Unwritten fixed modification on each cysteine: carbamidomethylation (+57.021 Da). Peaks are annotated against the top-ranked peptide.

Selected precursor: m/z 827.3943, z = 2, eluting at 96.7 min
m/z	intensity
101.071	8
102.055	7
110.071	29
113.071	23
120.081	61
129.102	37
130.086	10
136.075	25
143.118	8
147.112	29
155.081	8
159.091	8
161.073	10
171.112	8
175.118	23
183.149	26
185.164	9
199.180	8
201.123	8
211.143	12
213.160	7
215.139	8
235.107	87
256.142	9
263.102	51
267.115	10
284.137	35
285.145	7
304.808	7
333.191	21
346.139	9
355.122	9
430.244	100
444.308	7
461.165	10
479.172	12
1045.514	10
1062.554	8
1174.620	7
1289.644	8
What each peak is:
147.112  y1 +K
333.191  y2 +W
430.244  y3 +P
1174.620  y9
1289.644  y10 +D
263.102  b2 +DF
479.172  b4 +TD
129.102  y1-H2O
130.086  y1-NH3
346.139  b3-H2O
461.165  b4-H2O
235.107  a2
183.149  int. LP-CO
211.143  int. LP
256.142  int. PW-CO
284.137  int. PW
101.071  Q immonium
120.081  F immonium
159.091  W immonium
Best hit: DFTDIQQDFLPWK selected as M+1 - 60%; DFTDIQ(deam)QDFLPWK - 15%; DFTDIQQ(deam)DFLPWK - 15%
Species: Homo sapiens

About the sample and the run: Organism(s): Homo sapiens. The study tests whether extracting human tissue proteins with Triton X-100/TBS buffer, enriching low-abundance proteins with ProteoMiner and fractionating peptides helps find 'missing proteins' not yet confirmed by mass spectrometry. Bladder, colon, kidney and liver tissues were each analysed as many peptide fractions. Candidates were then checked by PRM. Sample conditions: material: liver tissue; method: LC-MS/MS, Q Exactive HF. The enzyme used for digestion was trypsin. Fragmentation technique: HCD.